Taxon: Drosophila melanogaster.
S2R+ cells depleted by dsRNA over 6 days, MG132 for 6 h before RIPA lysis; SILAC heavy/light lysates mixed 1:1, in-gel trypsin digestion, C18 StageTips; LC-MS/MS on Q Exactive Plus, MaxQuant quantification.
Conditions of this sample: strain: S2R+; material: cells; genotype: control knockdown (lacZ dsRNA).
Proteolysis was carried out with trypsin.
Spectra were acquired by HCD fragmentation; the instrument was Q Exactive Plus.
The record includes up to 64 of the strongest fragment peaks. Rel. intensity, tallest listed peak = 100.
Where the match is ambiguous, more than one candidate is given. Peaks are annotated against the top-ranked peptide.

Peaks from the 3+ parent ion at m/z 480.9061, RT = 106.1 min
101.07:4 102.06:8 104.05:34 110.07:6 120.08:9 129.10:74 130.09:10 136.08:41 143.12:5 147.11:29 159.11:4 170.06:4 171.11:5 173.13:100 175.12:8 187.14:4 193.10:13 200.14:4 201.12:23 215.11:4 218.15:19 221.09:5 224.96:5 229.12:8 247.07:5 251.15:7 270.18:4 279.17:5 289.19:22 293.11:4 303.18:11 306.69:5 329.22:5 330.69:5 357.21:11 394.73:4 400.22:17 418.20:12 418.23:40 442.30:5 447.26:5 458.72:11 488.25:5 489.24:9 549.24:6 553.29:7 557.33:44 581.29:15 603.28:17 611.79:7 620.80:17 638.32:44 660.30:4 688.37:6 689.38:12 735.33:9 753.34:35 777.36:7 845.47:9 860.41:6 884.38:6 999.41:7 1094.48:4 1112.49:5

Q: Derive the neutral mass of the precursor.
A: In daltons, 1439.696, from (m/z − 1.00728) × 3.

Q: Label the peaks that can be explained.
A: 147.11 y1 +K | 218.15 y2 +A | 289.19 y3 +A | 418.23 y4 +E | 581.29 y5 +Y | 638.32 y6 +G | 753.34 y7 +D | 884.38 y8 +M | 999.41 y9 +D | 1112.49 y10 +I | 620.80 y11²⁺ +K | 201.12 b2 +SL | 329.22 b3 +K | 442.30 b4 +I | 557.33 b5 +D | 279.17 b5²⁺ | 688.37 b6 +M | 860.41 b8 +DG | 129.10 y1-H2O | 130.09 y1-NH3 | 200.14 y2-H2O | 400.22 y4-H2O | 735.33 y7-H2O | 1094.48 y10-H2O | 611.79 y11-H2O²⁺ | 603.28 b11-H2O²⁺ | 173.13 a2 | 193.10 int(GY-CO) | 221.09 int(GY) | 229.12 int(ID) | 247.07 int(DM) | 293.11 int(YE) | 357.21 int(KID) | 488.25 int(KIDM) | 102.06 E immonium | 104.05 M immonium | 136.08 Y immonium

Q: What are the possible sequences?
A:
#1 SLKIDMDGYEAAK - 0.99

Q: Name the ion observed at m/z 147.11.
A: The identity of the m/z 147.11 peak is y1: the last residue (K), charge 1+.

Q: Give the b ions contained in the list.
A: b2, b3, b4, b5, b6 and b8.

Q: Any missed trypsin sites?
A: 1 in total, after K3.

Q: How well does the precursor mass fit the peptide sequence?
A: The calculated value is m/z 480.9062, and the resulting error is -0.1 ppm.